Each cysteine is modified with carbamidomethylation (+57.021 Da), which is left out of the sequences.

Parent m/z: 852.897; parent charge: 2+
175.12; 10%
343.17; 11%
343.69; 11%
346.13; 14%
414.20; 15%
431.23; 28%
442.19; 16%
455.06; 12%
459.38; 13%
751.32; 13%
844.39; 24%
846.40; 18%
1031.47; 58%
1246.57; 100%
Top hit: SGSNISQGQSSTGHTTR 0.90
Modified residues: none | Theoretical neutral mass: 1703.7823 Da | Bond coverage: 5 of 16 | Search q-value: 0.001 | Source protein: PAB1-binding protein 1 (PBP1, P53297) | Protein positions: 451-467 | Measured neutral mass: 1703.779 Da
Annotated peaks: y1 at 175.12; b4 at 346.13; b5-17 at 442.19; p-17(2+) at 844.39; y8 at 846.40; y10 at 1031.47; y12 at 1246.57

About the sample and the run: This sample is of Saccharomyces cerevisiae origin. Sample conditions: strain: S288c (ATCC 204508); material: tryptic digest of whole cells with spiked-in protein digests; spike-in mixture: sample 1. enzyme=trypsin. Tandem mass spectra were obtained on Q Exactive by means of HCD fragmentation.